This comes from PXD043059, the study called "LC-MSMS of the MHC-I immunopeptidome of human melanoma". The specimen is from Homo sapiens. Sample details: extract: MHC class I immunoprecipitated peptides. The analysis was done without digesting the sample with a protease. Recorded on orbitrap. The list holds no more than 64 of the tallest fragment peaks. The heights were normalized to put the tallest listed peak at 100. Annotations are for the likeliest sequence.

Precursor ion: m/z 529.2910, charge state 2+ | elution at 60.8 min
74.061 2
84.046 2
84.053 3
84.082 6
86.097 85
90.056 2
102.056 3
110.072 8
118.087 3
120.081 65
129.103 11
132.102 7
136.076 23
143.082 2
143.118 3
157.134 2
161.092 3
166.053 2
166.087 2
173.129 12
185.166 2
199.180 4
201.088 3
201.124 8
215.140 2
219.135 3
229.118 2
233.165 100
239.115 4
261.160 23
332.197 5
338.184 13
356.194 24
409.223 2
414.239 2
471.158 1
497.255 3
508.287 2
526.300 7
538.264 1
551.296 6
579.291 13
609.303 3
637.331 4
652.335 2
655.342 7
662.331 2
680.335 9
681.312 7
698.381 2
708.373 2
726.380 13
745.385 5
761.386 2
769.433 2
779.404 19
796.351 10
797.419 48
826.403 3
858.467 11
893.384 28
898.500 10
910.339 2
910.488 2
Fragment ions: imm L/I at 86.097, imm F at 120.081, imm Y at 136.076, int AA at 143.082, y1 at 166.087, a2 at 233.165, b2 at 261.160, b3 at 332.197, y6 at 655.342, b7-18 at 662.331, b7 at 680.335, y7 at 726.380, b8-18 at 761.386, b8 at 779.404, y8 at 797.419, y9 at 910.488
Candidate: FLAAGYGVLF (near certain, 99%)
Modified residues: none | Calculated mass: 1056.5644 Da | Mass error: +2.9 ppm | Intensity explained: 61% | Bond coverage: 7 of 9 | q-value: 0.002 | Protein's organism: Homo sapiens | Order not shown by the fragments: G5-G7